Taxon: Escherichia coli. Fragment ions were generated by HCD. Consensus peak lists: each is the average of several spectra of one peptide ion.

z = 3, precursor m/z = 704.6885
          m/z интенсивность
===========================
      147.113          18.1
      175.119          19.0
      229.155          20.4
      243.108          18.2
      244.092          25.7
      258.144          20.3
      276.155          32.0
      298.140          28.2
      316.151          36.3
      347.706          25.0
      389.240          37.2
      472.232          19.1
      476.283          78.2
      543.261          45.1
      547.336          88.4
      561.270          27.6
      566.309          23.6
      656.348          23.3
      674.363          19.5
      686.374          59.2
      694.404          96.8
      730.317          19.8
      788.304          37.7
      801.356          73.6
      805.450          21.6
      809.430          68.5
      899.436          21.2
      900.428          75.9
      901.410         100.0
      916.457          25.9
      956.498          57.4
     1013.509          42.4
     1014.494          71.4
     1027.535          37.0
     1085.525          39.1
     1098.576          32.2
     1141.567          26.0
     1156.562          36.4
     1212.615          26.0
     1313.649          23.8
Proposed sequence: SDEEGR[Carbamyl]ALLAAFDFPFRK
Estimated confidence: 99%
Modifications: carbamylation on R6
Formula: C95H142N26O29
Share of listed intensity explained: 45%
Species: Escherichia coli
Fragment annotation:
901.410	b8
694.404	y5
547.336	y4
1014.494	b9
809.430	y6
956.498	y7
543.261	b10²⁺
1085.525	b10
1027.535	y8
1156.562	b11
1098.576	y9
347.706	y5²⁺
147.113	y1